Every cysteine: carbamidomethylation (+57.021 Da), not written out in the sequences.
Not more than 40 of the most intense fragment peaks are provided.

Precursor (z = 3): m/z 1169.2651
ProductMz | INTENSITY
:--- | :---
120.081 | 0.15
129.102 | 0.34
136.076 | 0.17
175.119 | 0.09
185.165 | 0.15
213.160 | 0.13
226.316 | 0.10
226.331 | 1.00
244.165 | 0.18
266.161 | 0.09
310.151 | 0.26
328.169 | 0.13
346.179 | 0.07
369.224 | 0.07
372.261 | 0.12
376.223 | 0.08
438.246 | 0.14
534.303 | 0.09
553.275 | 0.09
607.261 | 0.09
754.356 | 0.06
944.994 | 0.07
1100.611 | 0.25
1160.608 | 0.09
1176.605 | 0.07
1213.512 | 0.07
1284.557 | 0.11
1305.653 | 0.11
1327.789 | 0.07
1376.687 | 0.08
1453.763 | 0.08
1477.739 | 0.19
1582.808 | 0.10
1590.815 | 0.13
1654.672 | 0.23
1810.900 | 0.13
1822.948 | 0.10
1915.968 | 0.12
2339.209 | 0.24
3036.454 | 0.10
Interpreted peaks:
244.165: y(2)+ +PK
372.261: y(3)+ +K
1176.605: y(9)+
1305.653: y(10)+ +E
1376.687: y(11)+ +A
1477.739: y(12)+ +T
1590.815: y(13)+ +L
1810.900: y(15)+ +GY
310.151: b(3)+ +TAH
438.246: b(4)+ +K
553.275: b(5)+ +N[+0.9840]
1453.763: b(14)+
1582.808: b(15)+ +E
1915.968: b(18)+ +LGY
129.102: y(1)-H2O+
1160.608: y(20)-H2O++
120.081: Imm-F
136.076: Imm-Y
Top hit: TAHKN[+0.9840]GSTLKETAIELGYLTAEQFDEWVKPK
Confidence: 85%
Lower-ranked matches: none in contention
Elemental formula: C158H245N39O51 | Precursor mass error: -1.2 ppm | Intensity explained: 43% | Bond coverage: 13 of 30 | From protein: Fumarate hydratase, mitochondrial (Fh, P14408) | Protein positions: 471-501 | Observed mass: 3504.773 Da | Order taken from the database: T1-H3, G6-I14, G17-Y18, Q23-V28, P30-K31

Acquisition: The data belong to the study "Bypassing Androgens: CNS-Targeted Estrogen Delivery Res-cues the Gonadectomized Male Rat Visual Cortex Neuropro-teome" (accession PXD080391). Material from Rattus norvegicus was analysed. The sample: strain: Brown Norway; material: visual cortex; treatment: orchiectomy. Digest: trypsin. Source instrument: Orbitrap Exploris 480.